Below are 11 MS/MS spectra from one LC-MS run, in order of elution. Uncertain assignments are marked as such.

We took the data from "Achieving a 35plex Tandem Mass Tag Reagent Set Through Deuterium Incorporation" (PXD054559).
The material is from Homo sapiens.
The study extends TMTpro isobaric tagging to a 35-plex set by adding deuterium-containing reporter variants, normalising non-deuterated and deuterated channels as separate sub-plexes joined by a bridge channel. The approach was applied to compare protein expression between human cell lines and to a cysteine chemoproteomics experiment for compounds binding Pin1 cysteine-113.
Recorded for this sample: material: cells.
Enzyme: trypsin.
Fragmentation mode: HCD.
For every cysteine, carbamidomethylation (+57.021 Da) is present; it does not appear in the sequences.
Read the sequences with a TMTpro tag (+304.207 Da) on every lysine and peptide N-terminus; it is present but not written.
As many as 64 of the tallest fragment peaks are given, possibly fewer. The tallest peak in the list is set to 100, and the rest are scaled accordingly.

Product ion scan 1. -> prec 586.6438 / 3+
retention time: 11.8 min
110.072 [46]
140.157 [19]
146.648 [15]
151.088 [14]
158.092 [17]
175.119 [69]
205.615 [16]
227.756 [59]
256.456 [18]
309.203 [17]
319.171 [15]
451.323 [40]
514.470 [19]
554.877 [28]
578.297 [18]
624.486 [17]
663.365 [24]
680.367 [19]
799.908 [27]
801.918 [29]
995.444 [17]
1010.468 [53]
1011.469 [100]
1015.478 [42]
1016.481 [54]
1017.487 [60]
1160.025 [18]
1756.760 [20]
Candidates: no confident match

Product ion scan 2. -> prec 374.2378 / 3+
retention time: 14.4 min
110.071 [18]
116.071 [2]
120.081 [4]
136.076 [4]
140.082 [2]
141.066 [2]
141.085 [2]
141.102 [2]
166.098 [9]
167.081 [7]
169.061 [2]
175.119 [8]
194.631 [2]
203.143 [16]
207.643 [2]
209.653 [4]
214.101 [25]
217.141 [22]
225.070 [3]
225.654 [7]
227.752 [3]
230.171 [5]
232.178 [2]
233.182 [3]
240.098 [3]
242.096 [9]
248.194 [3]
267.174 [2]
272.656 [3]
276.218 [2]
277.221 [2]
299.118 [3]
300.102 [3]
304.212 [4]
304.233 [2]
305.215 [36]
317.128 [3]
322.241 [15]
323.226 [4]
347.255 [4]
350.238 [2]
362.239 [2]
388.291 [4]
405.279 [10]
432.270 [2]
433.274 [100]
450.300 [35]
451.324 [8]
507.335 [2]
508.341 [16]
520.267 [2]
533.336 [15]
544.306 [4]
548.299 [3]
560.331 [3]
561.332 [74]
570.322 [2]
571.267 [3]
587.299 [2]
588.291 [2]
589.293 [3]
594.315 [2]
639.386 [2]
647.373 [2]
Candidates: no reliable match

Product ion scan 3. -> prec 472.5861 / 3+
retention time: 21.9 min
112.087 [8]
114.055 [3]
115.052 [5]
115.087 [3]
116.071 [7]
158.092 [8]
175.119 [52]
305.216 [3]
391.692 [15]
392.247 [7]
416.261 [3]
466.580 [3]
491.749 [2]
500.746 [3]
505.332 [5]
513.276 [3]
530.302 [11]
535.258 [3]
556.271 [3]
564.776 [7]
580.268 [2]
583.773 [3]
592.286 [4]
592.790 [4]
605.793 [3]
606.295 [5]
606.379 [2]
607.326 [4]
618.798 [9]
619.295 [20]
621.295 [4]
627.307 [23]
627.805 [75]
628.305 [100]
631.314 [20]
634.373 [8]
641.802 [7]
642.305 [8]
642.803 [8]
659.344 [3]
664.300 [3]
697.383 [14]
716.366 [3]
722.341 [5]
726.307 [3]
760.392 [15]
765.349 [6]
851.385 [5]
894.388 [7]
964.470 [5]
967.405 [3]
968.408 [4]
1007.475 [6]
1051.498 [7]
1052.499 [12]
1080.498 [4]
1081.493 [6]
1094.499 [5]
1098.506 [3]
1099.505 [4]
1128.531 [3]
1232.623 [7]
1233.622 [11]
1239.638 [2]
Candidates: none found

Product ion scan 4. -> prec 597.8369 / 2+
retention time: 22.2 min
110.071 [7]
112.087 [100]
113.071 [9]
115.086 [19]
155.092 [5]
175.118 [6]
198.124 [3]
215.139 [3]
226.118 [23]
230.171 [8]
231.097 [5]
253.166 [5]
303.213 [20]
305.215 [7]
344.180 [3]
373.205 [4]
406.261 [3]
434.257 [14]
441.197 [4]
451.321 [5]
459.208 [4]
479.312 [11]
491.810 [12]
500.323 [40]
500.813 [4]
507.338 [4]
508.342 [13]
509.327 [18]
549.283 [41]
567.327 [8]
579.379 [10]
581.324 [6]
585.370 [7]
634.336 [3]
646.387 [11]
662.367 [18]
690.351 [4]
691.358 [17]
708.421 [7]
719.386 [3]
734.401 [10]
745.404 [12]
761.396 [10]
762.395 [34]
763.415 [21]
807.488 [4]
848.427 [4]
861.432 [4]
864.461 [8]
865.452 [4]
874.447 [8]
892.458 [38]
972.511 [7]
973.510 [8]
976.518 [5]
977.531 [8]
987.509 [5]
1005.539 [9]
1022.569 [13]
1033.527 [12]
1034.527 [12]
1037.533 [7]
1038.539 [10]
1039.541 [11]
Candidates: none found

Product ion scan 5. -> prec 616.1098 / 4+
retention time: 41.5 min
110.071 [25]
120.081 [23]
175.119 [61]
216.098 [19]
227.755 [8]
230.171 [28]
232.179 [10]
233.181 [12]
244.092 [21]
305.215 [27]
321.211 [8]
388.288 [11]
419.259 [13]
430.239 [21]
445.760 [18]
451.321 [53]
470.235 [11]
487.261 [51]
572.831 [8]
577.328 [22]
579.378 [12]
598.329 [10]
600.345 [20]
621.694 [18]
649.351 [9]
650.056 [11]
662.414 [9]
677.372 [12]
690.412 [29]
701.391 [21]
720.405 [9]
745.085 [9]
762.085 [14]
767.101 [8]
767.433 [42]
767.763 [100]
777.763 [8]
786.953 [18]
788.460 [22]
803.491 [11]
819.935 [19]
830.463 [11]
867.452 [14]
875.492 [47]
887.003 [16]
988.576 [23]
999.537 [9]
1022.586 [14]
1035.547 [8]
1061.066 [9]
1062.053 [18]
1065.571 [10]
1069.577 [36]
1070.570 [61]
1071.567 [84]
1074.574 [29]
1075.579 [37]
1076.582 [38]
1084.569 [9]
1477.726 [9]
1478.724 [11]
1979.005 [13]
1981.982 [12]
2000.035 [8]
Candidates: not identified

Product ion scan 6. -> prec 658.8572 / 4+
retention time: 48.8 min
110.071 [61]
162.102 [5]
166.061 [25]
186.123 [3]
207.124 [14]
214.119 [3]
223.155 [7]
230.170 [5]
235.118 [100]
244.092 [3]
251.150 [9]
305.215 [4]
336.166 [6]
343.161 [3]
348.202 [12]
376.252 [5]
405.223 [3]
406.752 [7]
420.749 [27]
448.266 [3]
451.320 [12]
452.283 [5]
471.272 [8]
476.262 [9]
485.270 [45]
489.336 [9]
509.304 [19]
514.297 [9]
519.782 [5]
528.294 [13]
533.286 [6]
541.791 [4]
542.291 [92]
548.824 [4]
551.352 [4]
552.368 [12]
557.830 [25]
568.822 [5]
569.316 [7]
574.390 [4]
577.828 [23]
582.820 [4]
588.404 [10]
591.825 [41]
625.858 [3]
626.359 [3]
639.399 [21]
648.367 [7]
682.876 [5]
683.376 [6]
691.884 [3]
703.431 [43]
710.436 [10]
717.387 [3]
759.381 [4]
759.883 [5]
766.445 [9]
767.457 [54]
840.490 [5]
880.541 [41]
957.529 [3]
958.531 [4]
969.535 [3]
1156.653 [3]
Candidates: unknown

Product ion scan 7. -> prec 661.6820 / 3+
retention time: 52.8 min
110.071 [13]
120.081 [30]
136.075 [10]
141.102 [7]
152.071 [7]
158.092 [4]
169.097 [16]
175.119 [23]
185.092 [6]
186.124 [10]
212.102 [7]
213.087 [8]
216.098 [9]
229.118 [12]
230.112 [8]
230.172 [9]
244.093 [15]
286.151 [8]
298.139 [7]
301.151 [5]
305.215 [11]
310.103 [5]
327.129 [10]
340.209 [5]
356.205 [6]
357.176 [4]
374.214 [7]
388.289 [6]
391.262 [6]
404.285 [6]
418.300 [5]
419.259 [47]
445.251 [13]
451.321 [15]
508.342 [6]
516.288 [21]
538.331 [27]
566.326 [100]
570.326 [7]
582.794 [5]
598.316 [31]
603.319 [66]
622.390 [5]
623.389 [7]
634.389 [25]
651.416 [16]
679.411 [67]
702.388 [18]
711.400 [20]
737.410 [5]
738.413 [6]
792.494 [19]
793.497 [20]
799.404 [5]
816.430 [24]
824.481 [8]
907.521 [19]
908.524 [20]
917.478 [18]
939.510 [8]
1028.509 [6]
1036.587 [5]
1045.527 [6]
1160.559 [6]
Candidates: not identified

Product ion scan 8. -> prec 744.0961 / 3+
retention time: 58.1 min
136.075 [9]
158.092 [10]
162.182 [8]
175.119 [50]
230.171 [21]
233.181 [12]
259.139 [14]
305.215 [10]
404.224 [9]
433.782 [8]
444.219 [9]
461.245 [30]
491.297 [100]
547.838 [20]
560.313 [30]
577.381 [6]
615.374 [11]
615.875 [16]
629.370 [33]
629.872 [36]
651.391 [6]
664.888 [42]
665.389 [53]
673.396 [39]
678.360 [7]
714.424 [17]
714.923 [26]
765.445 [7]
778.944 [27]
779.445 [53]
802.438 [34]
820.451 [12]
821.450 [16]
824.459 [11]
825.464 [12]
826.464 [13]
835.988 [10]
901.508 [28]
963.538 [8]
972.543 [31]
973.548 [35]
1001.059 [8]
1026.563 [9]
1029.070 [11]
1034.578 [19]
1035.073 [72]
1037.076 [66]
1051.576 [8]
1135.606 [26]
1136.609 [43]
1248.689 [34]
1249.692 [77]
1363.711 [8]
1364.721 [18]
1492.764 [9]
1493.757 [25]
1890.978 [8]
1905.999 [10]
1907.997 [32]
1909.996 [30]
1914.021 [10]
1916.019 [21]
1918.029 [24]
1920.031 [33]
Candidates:
1. AESKSFAVGM[Oxidation]FK [unlikely, 25%]
Fragment ions: b7 2+ (665.389), b6 2+ (629.872), y6 M+1 (973.548), y4 (802.438), y6 (972.543), y7 2+ (560.313), y5 (901.508), b8 2+ (714.923), whole tag (305.215)

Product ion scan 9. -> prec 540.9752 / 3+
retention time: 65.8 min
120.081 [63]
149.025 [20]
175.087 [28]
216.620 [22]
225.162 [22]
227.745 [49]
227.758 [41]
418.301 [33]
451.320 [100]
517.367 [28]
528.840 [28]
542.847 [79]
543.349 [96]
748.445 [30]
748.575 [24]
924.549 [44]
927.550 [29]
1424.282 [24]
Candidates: unknown

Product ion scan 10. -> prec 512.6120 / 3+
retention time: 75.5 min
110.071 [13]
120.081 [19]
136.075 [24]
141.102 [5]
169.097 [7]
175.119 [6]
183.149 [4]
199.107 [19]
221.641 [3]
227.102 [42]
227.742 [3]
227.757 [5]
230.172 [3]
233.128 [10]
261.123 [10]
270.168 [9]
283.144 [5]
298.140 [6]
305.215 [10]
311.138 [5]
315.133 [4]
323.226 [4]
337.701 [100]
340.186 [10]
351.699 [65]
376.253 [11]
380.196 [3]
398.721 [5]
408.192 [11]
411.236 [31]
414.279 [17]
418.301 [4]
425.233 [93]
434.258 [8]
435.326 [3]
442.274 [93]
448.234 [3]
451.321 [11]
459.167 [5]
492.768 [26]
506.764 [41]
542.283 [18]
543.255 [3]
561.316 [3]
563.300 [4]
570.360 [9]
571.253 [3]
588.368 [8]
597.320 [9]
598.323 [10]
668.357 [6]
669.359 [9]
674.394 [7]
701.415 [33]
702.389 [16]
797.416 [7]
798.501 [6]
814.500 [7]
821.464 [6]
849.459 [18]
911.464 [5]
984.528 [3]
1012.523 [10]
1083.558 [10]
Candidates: unassigned

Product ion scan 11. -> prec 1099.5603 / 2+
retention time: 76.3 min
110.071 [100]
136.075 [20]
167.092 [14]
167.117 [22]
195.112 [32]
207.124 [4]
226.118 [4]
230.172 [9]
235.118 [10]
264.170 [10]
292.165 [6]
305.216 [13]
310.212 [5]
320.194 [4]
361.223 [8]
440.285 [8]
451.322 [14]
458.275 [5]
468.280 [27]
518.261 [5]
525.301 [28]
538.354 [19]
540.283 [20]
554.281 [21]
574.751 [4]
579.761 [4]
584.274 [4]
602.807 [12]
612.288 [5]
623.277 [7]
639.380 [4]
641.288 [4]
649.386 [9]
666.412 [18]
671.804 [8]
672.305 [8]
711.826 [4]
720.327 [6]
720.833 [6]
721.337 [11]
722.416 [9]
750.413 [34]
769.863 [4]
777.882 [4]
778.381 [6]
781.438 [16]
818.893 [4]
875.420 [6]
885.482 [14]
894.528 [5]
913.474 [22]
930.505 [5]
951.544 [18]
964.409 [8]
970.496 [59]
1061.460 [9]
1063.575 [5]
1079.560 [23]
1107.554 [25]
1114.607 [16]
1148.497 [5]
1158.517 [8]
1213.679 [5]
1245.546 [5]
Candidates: no reliable match
Several fragments fit a peptide of similar m/z: YGPQYGHPPPPPPPPEYGPHADSPVLMVYGLDQSK, charge 4, m/z 1099.07; its peaks: y1 (451.322), b2 (525.301), y2 (538.354), y3 (666.412), b4 (750.413), y4 (781.438), y5 (894.528), b5 (913.474), y6 (951.544), b6 (970.496), b7 (1107.554), y7 (1114.607), y8 (1213.679)